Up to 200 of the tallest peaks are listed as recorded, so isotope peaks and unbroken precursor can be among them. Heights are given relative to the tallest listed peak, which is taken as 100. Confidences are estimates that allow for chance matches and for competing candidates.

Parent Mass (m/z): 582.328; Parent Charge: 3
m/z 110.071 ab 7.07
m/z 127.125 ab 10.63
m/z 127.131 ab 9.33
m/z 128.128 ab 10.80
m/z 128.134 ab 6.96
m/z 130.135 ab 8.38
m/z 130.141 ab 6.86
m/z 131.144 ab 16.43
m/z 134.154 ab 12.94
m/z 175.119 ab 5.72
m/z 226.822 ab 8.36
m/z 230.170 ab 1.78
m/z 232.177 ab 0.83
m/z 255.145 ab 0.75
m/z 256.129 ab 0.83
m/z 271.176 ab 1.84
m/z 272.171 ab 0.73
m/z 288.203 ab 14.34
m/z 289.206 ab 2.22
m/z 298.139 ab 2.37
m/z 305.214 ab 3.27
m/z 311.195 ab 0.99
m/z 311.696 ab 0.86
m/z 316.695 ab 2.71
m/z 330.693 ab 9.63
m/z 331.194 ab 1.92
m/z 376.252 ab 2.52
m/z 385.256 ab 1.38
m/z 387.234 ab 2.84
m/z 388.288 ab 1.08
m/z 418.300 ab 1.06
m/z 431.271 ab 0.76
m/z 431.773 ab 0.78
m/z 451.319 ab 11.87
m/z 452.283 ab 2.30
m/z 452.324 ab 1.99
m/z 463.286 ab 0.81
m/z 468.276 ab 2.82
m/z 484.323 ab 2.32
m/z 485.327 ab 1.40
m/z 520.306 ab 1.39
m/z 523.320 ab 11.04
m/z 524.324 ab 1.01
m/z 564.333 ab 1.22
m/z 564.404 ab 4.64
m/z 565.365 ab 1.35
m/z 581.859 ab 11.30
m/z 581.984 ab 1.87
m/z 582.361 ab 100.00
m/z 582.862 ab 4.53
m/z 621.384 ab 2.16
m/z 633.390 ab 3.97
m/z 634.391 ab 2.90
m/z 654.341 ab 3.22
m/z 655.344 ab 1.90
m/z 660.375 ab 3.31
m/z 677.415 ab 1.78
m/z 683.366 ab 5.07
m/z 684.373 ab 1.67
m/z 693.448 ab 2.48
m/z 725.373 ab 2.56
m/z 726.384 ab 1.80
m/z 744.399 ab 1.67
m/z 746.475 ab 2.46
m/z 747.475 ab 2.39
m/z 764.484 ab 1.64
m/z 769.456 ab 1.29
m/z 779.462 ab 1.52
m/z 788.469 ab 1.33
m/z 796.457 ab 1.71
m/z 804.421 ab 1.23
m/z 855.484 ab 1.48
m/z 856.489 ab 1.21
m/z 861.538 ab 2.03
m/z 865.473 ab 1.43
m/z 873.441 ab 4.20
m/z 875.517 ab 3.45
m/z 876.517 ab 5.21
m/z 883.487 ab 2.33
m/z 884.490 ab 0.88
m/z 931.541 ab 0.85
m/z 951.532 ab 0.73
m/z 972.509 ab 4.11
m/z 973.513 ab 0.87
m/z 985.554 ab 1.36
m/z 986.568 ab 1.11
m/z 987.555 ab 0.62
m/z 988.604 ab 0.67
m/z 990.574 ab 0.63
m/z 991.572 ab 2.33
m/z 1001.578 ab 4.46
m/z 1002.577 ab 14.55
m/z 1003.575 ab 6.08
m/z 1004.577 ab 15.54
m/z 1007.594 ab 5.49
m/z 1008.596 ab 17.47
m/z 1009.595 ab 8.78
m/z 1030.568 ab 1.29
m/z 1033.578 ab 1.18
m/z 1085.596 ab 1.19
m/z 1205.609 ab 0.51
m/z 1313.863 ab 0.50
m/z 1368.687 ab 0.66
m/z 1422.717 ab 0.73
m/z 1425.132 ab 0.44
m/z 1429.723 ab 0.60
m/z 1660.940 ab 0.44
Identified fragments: 110.071 immonium H, 127.125 tag reporter, 127.131 tag reporter, 128.128 tag reporter, 128.134 tag reporter, 130.135 tag reporter, 130.141 tag reporter, 131.144 tag reporter, 134.154 tag reporter, 175.119 y1, 271.176 y2-NH3, 288.203 y2, 289.206 y2 isotope, 305.214 intact tag, 330.693 b3^2+, 331.194 b3^2+ isotope, 387.234 b4^2+, 452.283 b1, 523.320 b2, 524.324 b2 isotope, 660.375 b3, 744.399 y6, 873.441 y7, 972.509 y8, 973.513 y8 isotope, 1001.578 b6, 1085.596 y9
Ranked matches:
1) [TMTpro]-FAHLVENQVDLR: 0.99
Modifications: a TMTpro tag on the N-terminus
Calculated mass: 1743.9593 Da
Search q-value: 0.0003
Order not shown by the fragments: N7-D10
Looks chimeric with: [TMTpro]-AYDAYSFHVLPR (3+, m/z 581.64): 272.171 y2, 385.256 y3, 484.323 y4, 621.384 y5, 654.341 b3, 725.373 b4, 855.484 y7

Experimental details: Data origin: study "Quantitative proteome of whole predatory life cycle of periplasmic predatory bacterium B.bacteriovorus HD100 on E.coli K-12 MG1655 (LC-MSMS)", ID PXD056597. The specimen is from Bdellovibrio bacteriovorus HD100. The sample: strain: HD100 and K-12 MG1655; material: cell pellet; genotype: wild type; medium: Ca/HEPES buffer. The peptides result from digestion with trypsin. Which instrument? Orbitrap Fusion Lumos.